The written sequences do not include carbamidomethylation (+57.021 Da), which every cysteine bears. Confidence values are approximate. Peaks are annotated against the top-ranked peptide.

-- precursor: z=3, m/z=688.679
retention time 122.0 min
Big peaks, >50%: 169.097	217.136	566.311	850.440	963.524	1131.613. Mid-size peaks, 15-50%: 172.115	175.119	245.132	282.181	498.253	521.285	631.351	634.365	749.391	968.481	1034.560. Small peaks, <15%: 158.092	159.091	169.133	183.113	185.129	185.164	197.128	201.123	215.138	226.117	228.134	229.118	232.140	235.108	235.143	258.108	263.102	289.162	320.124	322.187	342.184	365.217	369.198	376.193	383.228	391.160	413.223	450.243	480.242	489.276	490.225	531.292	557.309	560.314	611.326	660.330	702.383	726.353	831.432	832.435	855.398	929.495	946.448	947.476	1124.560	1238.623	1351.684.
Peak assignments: 158.092 y1-NH3, 175.119 y1, 235.108 a2, 263.102 b2, 289.162 y2, 320.124 b3, 376.193 y3, 391.160 b4, 489.276 y4, 490.225 b5, 560.314 y5, 631.351 y6, 702.383 y7, 831.432 y8, 946.448 y9
Peptide: DFGAVITVSDLDEAAALSNR (prob. 0.90)
Theoretical neutral mass: 2063.0171 Da; Explained intensity: 14%; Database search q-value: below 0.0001; From protein: Histidinol dehydrogenase (hisD, Q5LL27); Neutral mass: 2063.015 Da

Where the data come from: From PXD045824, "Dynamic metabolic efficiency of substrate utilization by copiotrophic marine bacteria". Species listed for the study: Alteromonas macleodii and Ruegeria pomeroyi DSS-3. Sample conditions: strain: DSS-3; material: cells; medium: acetate. Cleavage enzyme: trypsin. The instrument in this experiment was Orbitrap Fusion.